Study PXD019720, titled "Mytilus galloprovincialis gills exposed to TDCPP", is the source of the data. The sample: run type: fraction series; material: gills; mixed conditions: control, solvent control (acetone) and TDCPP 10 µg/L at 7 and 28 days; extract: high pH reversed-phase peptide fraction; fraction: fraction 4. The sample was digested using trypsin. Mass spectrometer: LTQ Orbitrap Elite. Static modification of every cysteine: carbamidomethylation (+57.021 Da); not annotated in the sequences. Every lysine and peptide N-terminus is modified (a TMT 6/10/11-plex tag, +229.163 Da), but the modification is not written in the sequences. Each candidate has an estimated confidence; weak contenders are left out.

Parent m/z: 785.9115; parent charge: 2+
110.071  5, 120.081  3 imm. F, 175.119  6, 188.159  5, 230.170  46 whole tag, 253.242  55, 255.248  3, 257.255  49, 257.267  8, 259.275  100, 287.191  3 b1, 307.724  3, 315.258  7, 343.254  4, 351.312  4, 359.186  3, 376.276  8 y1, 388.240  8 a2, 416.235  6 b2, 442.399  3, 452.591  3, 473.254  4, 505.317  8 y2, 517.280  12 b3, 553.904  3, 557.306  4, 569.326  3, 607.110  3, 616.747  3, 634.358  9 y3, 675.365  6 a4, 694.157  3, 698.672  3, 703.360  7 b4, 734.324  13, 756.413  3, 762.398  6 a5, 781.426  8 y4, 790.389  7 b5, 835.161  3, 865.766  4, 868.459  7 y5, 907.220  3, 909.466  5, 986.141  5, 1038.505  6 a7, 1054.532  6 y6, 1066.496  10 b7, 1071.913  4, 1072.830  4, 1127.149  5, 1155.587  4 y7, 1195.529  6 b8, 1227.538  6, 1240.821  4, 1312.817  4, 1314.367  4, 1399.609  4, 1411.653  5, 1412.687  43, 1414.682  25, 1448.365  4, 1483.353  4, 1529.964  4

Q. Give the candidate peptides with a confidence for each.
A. GETWSFEEK
P(correct): 99%
Other contenders: none

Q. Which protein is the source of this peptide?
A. Peptidyl-prolyl cis-trans isomerase-like 6 (MGAL_10B087508, A0A8B6E5K7), residues 64 to 72 (not unique: other genes encoding it, 1).

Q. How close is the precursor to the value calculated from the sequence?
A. The m/z should be 785.9113 in theory, so the error is +0.2 ppm.

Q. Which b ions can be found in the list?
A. b1, b2, b3, b4, b5, b7 and b8.